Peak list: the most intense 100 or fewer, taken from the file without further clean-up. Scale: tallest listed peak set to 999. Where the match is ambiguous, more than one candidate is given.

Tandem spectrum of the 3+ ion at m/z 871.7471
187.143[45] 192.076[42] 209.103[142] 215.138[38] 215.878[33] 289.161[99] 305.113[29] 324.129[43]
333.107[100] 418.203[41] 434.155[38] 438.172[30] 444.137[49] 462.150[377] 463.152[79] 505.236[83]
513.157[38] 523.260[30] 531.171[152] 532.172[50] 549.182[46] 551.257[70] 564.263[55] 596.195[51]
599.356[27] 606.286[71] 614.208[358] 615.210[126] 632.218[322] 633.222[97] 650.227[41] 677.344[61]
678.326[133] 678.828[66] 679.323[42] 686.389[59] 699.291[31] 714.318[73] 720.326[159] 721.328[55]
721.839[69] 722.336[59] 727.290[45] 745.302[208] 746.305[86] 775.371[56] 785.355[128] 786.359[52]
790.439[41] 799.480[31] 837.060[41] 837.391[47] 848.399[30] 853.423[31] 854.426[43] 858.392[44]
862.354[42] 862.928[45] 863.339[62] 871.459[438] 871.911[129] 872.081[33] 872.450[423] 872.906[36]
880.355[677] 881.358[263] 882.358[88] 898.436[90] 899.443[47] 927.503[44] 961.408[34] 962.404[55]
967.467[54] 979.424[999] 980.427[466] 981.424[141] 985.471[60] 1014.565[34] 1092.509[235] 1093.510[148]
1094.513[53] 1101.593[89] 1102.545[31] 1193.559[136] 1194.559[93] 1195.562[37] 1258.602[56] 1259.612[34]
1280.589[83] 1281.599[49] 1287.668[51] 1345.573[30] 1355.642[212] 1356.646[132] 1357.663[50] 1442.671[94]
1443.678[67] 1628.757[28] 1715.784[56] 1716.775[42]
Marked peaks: y6 = 564.263; y7 = 677.344; y14 = 1442.671; y14(2+) = 721.839; y15 = 1628.757; y16 = 1715.784; y16(2+) = 858.392; b2 = 209.103; b3 = 324.129; b5 = 438.172; b6 = 551.257; b7 = 714.318; b8 = 785.355; b9 = 898.436; b10 = 985.471; b13 = 1355.642; b13(2+) = 678.326; b10-H2O = 967.467; a6 = 523.260; b13(2+) M+1 = 678.828; b13(2+) M+2 = 679.323; y14(2+) M+1 = 722.336; b8 M+1 = 786.359; b9 M+1 = 899.443; b13 M+1 = 1356.646; y14 M+1 = 1443.678; y16 M+1 = 1716.775
Top candidate: AHDGGIYAISWSPDS[Formyl]THLLSASGDK (75%) or AHDGGIYAISWSPDST[Formyl]HLLSASGDK (10%)
From protein: WD repeat-containing protein 1 (Wdr1, O88342)
Location: 232-256
Precursor neutral mass: 2612.219 Da

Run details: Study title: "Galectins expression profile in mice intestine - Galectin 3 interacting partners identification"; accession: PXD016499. This one is from Mus musculus. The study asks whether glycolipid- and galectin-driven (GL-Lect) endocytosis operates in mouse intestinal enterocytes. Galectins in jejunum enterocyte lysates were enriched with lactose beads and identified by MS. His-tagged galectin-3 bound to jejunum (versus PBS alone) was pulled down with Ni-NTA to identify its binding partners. Sample details: strain: C57BL/6; material: jejunum enterocytes. The protein sample was treated with trypsin for digestion. Fragmentation used: HCD.